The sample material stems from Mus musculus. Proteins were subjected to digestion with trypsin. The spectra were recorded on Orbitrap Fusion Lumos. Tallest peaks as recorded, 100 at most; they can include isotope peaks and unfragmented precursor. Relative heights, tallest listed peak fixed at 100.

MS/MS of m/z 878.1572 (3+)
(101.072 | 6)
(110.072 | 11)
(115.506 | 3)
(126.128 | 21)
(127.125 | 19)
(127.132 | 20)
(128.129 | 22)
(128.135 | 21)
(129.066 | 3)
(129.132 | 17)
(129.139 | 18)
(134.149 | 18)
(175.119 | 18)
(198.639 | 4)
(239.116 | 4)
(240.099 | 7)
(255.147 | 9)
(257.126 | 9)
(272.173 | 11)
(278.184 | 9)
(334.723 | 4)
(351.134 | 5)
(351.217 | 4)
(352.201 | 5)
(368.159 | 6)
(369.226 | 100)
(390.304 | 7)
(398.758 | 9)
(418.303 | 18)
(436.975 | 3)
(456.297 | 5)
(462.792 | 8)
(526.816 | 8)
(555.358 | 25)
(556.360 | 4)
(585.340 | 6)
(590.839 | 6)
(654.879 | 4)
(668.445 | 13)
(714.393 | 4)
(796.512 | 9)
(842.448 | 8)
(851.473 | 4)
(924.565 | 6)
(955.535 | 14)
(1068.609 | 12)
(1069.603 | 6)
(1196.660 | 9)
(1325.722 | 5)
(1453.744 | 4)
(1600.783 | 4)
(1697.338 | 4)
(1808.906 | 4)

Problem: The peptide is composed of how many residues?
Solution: 19 residues.

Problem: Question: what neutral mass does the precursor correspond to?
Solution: From (m/z − 1.00728) × 3 we get 2631.450 Da.

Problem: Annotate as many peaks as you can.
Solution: 101.072 imm(Q) | 110.072 imm(H) | 126.128 reporter ion | 127.125 reporter ion | 127.132 reporter ion | 128.129 reporter ion | 128.135 reporter ion | 129.132 reporter ion | 129.139 reporter ion | 134.149 reporter ion | 175.119 y1 | 255.147 y2-NH3 | 257.126 QQ internal | 272.173 y2 | 278.184 b2^2+ | 334.723 b3^2+ | 390.304 a1 | 398.758 b4^2+ | 418.303 b1 | 456.297 y4 | 462.792 b5^2+ | 526.816 b6^2+ | 555.358 b2 | 556.360 b2 isotope | 585.340 y5 | 590.839 b7^2+ | 654.879 b8^2+ | 668.445 b3 | 714.393 y6 | 796.512 b4 | 842.448 y7 | 924.565 b5 | 955.535 y8 | 1068.609 y9 | 1069.603 y9 isotope | 1196.660 y10

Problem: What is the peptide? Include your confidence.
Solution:
1. (+304.21)-IHLQQQQQQQLLQEEALPR 0.99

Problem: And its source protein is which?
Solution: LIM domain-containing protein 1 (Limd1, Q9QXD8), residues 55 to 73.

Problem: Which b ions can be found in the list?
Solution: b1, b2, b3, b4, b5, b6, b7 and b8.

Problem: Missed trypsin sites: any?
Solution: Missed cleavages: none.

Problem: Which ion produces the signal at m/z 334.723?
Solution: m/z 334.723 is b3^2+: the first 3 residues (IHL), charge 2+.